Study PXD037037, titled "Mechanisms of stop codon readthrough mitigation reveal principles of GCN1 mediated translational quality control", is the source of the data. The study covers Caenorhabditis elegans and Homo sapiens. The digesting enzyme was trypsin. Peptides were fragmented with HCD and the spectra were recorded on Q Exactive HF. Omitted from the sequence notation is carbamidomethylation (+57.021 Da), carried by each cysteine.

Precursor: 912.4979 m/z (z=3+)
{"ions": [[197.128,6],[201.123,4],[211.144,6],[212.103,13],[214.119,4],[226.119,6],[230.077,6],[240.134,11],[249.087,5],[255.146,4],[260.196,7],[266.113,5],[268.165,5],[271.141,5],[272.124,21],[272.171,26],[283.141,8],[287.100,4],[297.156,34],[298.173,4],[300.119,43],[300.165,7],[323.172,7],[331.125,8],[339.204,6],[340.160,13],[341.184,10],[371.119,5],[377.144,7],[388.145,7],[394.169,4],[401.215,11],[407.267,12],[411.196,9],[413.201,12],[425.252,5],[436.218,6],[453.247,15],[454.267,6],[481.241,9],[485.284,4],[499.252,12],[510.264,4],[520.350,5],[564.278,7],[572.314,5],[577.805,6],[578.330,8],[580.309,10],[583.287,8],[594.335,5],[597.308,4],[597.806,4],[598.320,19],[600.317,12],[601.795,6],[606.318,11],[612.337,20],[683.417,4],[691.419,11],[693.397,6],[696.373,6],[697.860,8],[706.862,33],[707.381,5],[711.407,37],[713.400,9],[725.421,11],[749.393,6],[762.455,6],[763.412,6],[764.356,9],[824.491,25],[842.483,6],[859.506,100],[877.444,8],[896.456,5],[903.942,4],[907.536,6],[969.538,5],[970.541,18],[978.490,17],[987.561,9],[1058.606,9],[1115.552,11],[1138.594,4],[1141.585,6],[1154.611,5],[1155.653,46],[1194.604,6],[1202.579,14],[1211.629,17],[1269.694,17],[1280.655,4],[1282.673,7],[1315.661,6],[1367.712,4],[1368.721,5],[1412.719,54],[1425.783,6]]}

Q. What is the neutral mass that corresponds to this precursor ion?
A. With 1.00728 as the proton mass, (m/z − 1.00728) × 3 = 2734.472 Da.

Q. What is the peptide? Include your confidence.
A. VPAATSAIITNDGVGVNPAQPAGNIFLK (99%)

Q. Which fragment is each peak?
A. 197.128 -> b(2), 214.119 -> int GVG, 226.119 -> int PAG, 240.134 -> int PAA, 260.196 -> y(2), 268.165 -> b(3), 271.141 -> int GVN, 272.124 -> int DGV, 283.141 -> int NPA, 287.100 -> int NDG, 297.156 -> int PAQ, 331.125 -> int TND, 339.204 -> b(4), 340.160 -> int PAGN, 341.184 -> int PAAT, 388.145 -> int TNDG, 407.267 -> y(3), 411.196 -> int NPAQ, 453.247 -> int PAGNI, 499.252 -> int PAATSA, 520.350 -> y(4), 578.330 -> y(11)++, 580.309 -> b(7)-H2O, 598.320 -> b(7), 600.317 -> int PAGNIF, 691.419 -> y(6), 693.397 -> b(8)-H2O, 711.407 -> b(8), 713.400 -> y(14)++, 762.455 -> y(7), 824.491 -> b(9), 842.483 -> y(8)-NH3, 859.506 -> y(8), 907.536 -> b(10)-H2O, 970.541 -> y(9)-NH3, 987.561 -> y(9), 1058.606 -> y(10), 1154.611 -> b(12), 1155.653 -> y(11), 1194.604 -> b(13)-NH3, 1211.629 -> b(13), 1269.694 -> y(12), 1367.712 -> b(15), 1368.721 -> b(15) 13C, 1425.783 -> y(14)

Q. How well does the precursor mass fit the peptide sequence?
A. Calculation gives m/z 912.4957, hence an error of +2.4 ppm.

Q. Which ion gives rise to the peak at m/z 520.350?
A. Ion y(4) is the peak at m/z 520.350: the last 4 residues (IFLK), charge 1+.